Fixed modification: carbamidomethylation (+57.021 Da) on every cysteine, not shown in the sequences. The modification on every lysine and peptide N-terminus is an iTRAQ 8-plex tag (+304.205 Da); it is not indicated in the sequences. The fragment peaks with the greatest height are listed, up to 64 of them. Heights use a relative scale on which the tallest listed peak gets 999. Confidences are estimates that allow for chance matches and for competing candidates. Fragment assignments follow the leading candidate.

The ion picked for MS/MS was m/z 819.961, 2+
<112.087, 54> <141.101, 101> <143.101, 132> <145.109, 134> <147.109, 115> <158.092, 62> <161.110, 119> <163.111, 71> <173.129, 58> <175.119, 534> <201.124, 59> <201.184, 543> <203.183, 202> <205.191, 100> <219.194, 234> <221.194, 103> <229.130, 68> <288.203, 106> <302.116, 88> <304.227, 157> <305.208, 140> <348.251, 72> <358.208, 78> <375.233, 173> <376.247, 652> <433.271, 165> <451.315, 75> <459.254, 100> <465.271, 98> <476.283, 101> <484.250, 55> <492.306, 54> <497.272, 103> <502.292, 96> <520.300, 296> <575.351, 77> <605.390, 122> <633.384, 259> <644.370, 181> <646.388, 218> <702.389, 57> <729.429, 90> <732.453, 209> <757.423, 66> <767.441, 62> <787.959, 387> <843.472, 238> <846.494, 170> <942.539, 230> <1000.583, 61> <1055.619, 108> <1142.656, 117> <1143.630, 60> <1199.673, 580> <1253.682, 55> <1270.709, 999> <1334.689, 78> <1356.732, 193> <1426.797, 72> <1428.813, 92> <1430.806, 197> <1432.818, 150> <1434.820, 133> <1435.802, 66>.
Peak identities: 175.119 (y1), 288.203 (y2), 375.233 (y3), 476.283 (y4), 575.351 (y5), 646.388 (y6), 376.247 (b1), 433.271 (b2), 520.300 (b3), 633.384 (b4), 732.453 (b5), 846.494 (b6), 158.092 (y1-NH3), 358.208 (y3-NH3), 459.254 (y4-NH3), 729.429 (y7-CH4SO), 843.472 (y8-CH4SO), 942.539 (y9-CH4SO), 1055.619 (y10-CH4SO), 1142.656 (y11-CH4SO), 1199.673 (y12-CH4SO), 502.292 (b3-H2O), 1334.689 (b11-NH3), 348.251 (a1), 492.306 (a3), 605.390 (a4), 787.959 (parent-CH4SO^2), 112.087 (Imm-R-NH3)
Matches:
* AGSIVNM[+15.9949]AVTSLR, 99%
Share of listed intensity explained: 51% | Bonds covered: 12 of 12 | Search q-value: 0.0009 | Protein match: Uncharacterized protein (PHATRDRAFT_bd1613, B7S3T5) | Precursor neutral mass: 1637.907 Da

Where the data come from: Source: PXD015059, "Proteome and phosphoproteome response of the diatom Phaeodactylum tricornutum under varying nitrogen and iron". Species: Phaeodactylum tricornutum. Digested with trypsin. Mass spectrometer: LTQ Orbitrap Velos.